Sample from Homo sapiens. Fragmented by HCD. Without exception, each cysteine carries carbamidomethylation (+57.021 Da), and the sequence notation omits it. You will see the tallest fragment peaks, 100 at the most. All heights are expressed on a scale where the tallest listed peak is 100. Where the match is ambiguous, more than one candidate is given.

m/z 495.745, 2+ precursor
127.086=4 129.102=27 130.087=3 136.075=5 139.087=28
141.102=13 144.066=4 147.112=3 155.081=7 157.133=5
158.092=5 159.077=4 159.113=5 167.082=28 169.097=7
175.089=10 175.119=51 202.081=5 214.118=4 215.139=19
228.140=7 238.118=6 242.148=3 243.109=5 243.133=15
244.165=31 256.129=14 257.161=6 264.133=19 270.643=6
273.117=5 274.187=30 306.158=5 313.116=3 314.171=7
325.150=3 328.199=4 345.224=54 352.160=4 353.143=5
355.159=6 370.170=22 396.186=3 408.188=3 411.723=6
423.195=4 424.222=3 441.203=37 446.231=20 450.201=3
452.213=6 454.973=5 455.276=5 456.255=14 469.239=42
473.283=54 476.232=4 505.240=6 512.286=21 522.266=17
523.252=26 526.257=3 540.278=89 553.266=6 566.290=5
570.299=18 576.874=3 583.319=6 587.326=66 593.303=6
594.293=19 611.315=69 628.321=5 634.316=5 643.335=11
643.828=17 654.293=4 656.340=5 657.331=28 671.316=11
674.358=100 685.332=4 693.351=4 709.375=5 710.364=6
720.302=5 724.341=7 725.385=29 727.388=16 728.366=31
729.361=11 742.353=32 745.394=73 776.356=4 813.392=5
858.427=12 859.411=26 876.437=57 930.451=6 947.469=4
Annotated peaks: 158.092 y1-NH3, 159.077 int AS, 175.119 y1, 202.081 int SN, 243.109 int NQ, 257.161 y2-NH3, 273.117 int ASN, 274.187 y2, 328.199 y3-NH3, 345.224 y3, 455.276 y4-H2O, 456.255 y4-NH3, 473.283 y4, 570.299 y5-NH3, 587.326 y5, 657.331 y6-NH3, 674.358 y6, 727.388 y7-H2O, 728.366 y7-NH3, 745.394 y7, 858.427 y8-H2O, 859.411 y8-NH3, 876.437 y8
First choice: (carb)-AMASNQAVR (probable, 90%)
Modified residues: carbamylation on the N-terminus; Protein: E3 SUMO-protein ligase RanBP2 (RANBP2, P49792)